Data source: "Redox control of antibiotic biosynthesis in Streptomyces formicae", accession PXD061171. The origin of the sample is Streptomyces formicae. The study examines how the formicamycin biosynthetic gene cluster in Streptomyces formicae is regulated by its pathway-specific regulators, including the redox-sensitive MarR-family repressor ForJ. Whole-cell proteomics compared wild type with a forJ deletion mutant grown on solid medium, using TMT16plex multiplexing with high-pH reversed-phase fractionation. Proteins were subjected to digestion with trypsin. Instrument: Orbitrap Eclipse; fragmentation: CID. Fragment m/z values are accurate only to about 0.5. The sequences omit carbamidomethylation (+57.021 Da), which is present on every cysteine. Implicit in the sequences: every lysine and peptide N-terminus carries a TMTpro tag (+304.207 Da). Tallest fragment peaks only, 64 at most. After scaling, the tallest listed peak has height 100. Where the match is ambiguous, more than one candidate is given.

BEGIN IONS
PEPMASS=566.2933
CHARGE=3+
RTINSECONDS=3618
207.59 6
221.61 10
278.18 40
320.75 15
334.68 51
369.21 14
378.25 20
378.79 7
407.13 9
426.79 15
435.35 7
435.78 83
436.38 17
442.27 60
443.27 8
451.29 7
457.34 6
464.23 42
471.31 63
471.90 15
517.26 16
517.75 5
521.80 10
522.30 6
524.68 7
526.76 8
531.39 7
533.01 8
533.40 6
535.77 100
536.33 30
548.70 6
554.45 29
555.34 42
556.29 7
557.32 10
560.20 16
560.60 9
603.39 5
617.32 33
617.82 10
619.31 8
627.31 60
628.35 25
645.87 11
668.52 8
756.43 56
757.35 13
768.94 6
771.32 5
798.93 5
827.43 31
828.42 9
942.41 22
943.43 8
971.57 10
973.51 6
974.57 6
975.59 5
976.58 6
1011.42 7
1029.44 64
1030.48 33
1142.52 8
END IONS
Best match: HLLSDAEYGTMR
Posterior probability: 99%
PTMs: only the fixed ones; Formula: C67[13C]7H118N18[15N]2O23S; Precursor mass error: +0.3 ppm; Intensity explained: 74%; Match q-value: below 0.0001; Protein: Alkyl hydroperoxide reductase AhpD (ahpD, A0A291QFF7); Species: Streptomyces formicae; Measured neutral mass: 1695.858 Da; Stretches of unproven order: T10-R12
Peak assignments: b1++ (221.61), b2++ (278.18), b3++ (334.68), b4++ (378.25), y3 (407.13), b5++ (435.78), b1 (442.27), b1 isotope (443.27), y4 (464.23), b6++ (471.31), y8++ (471.90), b7-H2O++ (526.76), b7++ (535.77), b2 (555.34), b2 isotope (556.29), p-H2O+++ (560.20), b8++ (617.32), y11-H2O++ (619.31), y5 (627.31), b9++ (645.87), b3 (668.52), y6 (756.43), y6 isotope (757.35), y7 (827.43), y7 isotope (828.42), y8 (942.41), y8 isotope (943.43), y9-H2O (1011.42), y9 (1029.44), y9 isotope (1030.48), y10 (1142.52)